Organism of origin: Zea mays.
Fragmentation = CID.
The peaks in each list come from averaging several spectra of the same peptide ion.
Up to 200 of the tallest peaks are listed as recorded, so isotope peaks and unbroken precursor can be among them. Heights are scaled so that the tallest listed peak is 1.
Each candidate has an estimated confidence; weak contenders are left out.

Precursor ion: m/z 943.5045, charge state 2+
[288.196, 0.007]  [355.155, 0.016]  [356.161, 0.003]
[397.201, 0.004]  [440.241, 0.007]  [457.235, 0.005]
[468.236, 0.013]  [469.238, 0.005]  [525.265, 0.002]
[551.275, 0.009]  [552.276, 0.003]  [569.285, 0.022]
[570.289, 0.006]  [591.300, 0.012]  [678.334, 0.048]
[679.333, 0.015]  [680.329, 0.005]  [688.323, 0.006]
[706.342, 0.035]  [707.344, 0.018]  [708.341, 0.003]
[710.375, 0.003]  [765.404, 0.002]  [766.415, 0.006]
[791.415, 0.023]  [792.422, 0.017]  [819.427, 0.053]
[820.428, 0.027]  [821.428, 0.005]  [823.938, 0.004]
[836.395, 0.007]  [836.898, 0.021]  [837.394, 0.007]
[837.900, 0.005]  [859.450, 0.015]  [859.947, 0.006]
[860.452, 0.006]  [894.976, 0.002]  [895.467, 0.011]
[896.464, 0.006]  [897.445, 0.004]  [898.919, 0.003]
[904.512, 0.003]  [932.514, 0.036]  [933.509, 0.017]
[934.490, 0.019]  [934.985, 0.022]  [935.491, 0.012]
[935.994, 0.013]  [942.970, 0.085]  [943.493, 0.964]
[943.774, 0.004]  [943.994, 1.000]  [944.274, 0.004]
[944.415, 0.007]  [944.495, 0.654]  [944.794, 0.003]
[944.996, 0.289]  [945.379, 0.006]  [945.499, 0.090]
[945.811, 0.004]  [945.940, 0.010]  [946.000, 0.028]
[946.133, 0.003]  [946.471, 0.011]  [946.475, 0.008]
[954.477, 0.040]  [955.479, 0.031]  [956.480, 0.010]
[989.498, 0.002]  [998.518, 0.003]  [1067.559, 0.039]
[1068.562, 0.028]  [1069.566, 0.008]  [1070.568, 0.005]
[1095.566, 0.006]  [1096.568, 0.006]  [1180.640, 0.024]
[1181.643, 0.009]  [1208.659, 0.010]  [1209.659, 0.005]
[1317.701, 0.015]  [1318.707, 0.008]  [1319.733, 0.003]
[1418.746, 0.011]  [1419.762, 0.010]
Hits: {"PAADITHLIYISSSELR": "99%"}
Modifications: none
Calculated mass: 1884.9945 Da
Explained intensity: 91%
Residues the ladder does not order: S13-E15, L16-R17
Fragment ions: 288.196 y(2); 355.155 b(4); 356.161 b(4) isotope; 440.241 a(5); 468.236 b(5); 469.238 b(5) isotope; 551.275 b(6)-H2O; 552.276 b(6)-H2O isotope; 569.285 b(6); 570.289 b(6) isotope; 591.300 y(5); 678.334 y(6); 679.333 y(6) isotope; 680.329 y(6) 2nd isotope; 688.323 b(7)-H2O; 706.342 b(7); 707.344 b(7) isotope; 708.341 b(7) 2nd isotope; 766.415 y(13)++; 791.415 y(7); 792.422 y(7) isotope; 819.427 b(8); 820.428 b(8) isotope; 821.428 b(8) 2nd isotope; 823.938 y(14)++; 859.450 y(15)++; 859.947 y(15)++ isotope; 860.452 y(15)++ 2nd isotope; 894.976 y(16)++; 904.512 a(9); 932.514 b(9); 933.509 b(9) isotope; 934.490 prec-H2O++; 934.985 prec-H2O++ isotope; 935.491 prec-H2O++ 2nd isotope; 935.994 prec-H2O++ 3rd isotope; 943.493 prec++; 943.994 prec++ isotope; 944.495 prec++ 2nd isotope; 944.996 prec++ 3rd isotope; 954.477 y(8); 955.479 y(8) isotope; 956.480 y(8) 2nd isotope; 1067.559 y(9); 1068.562 y(9) isotope; 1069.566 y(9) 2nd isotope; 1070.568 y(9) 3rd isotope; 1095.566 b(10); 1096.568 b(10) isotope; 1180.640 y(10); 1181.643 y(10) isotope; 1208.659 b(11); 1209.659 b(11) isotope; 1317.701 y(11); 1318.707 y(11) isotope; 1418.746 y(12); 1419.762 y(12) isotope